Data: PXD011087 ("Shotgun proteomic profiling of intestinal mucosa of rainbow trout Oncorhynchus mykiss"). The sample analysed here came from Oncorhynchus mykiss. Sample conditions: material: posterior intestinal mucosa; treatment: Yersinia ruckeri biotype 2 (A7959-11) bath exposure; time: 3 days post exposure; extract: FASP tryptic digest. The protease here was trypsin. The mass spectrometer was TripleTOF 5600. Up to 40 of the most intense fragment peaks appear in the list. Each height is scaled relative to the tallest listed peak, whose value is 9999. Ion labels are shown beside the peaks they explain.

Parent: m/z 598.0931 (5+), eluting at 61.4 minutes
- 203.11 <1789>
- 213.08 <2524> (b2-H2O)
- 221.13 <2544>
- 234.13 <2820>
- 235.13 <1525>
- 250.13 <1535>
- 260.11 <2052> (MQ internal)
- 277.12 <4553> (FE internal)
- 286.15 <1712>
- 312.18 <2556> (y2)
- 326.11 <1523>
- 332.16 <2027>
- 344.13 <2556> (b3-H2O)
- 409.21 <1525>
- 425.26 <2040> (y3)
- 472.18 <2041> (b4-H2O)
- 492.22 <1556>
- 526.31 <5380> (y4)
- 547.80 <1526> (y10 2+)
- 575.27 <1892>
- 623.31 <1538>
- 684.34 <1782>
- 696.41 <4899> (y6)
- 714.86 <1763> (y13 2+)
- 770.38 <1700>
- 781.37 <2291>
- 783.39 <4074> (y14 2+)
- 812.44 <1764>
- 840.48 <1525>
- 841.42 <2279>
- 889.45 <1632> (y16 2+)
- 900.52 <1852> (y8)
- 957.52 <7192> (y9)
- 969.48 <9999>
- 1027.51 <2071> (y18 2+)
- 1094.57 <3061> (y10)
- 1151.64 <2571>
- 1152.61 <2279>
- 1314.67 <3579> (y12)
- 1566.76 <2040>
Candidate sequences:
- ETMQSGPTTFEVIHNYGHGGFGLTIHR (0.90)
Theoretical neutral mass: 2985.4192 Da | Error: +3.3 ppm | Intensity explained: 52% | Backbone bonds with an ion: 12 of 26 | Source protein: D-amino-acid oxidase (GSONMT00075264001, A0A060WGF8) | Measured neutral mass: 2985.429 Da | Order taken from the database: E1-T9, F10-E11, V12-I13, Y16-G17, G20-F21, G22-L23, H26-R27